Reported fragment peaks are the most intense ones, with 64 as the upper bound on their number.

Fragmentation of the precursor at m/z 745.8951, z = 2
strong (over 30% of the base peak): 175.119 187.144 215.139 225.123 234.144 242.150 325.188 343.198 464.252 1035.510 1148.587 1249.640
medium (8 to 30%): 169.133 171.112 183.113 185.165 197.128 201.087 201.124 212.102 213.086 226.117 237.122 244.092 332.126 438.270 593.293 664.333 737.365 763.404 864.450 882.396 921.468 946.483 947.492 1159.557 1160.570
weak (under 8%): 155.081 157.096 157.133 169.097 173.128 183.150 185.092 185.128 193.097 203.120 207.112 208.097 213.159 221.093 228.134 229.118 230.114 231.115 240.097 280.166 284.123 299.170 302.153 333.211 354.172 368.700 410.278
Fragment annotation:
m/z 234.14: y2
m/z 333.21: y3
m/z 464.25: y4
m/z 593.29: y5
m/z 664.33: y6
m/z 763.40: y7
m/z 864.45: y8
m/z 921.47: y9
m/z 1035.51: y10
m/z 1148.59: y11
m/z 1249.64: y12
m/z 242.15: b2
m/z 343.20: b3
m/z 225.12: b2-NH3
m/z 325.19: b3-H2O
m/z 438.27: b4-H2O
m/z 171.11: int VA
m/z 173.13: int TV-CO
m/z 183.11: int TV-H2O
m/z 187.14: int TI-CO
m/z 197.13: int TI-H2O
m/z 201.09: int AE
m/z 201.12: int TV
m/z 203.12: int MV-CO
m/z 212.10: int QT-H2O
m/z 215.14: int TI
m/z 228.13: int IN
m/z 230.11: int QT
m/z 231.12: int MV
m/z 332.13: int AEM
ID: LQTINGTVAEMVSK
Chance of being right: 0.99
Modified residues: none
Molecular formula: C63H111N17O22S
Calculated monoisotopic mass: 1489.7810 Da
Cleavages seen: 11 of 13
Source protein: Transcriptional regulator, GntR family (SPO3621, Q5LME2)
Protein positions: 113-126

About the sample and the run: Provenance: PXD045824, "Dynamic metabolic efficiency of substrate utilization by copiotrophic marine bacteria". Species in the dataset: Alteromonas macleodii and Ruegeria pomeroyi DSS-3. Experimental condition: strain: DSS-3; material: cells; medium: acetate. The digestion used trypsin. The instrument used was Orbitrap Fusion.